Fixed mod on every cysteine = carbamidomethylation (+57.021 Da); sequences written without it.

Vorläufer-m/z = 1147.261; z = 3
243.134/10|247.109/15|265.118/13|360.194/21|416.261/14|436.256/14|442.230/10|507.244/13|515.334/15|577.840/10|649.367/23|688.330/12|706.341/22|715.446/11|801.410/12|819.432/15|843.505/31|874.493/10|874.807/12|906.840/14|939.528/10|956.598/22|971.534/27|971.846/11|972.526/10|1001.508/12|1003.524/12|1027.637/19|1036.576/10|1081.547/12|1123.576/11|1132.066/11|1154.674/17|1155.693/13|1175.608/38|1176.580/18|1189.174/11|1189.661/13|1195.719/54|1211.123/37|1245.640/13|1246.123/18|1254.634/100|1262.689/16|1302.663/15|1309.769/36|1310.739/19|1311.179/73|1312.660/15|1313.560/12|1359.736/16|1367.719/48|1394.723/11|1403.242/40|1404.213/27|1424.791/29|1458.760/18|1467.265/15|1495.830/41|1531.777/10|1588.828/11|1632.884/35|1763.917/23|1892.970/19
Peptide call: YTLEQALLSASQEIEMHADNPAAIQTVVLQR, 0.99
Formula: C149H243N41O50S; Calculated mass: 3438.7453 Da; Explained intensity: 73%; Bond coverage: 24 of 30; Protein match: Pleckstrin homology domain-containing family A member 5 (PLEKHA5, Q9HAU0); Residues: 664-694; Measured neutral mass: 3438.761 Da; Residues whose order the peaks leave open: Y1-T2, Q12-E13, P21-A22, T26-V27, L29-R31
Labelled peaks:
internal LE	243.134
b2-H2O	247.109
b2	265.118
b3-H2O	360.194
y3	416.261
internal LEQA	442.230
b4	507.244
y4	515.334
b6-H2O	688.330
b6	706.341
y6	715.446
b7-H2O	801.410
b7	819.432
y7	843.505
y8	956.598
y18^2	1003.524
y9	1027.637
y20-NH3^2	1123.576
y20^2	1132.066
y21^2	1175.608
y11	1195.719
y22^2	1211.123
y23-H2O^2	1245.640
y23-NH3^2	1246.123
y23^2	1254.634
y24-NH3^2	1302.663
y12	1309.769
y24^2	1311.179
y25^2	1367.719
y26-NH3^2	1394.723
y26^2	1403.242
y13	1424.791
y27-NH3^2	1458.760
y27^2	1467.265
y14	1495.830
y28^2	1531.777
y15	1632.884
y16	1763.917
y17	1892.970

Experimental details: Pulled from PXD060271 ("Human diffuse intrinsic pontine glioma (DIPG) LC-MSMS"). The sample material stems from Homo sapiens. Protein cleavage by trypsin. Fragmentation by HCD; spectra measured on Q Exactive HF.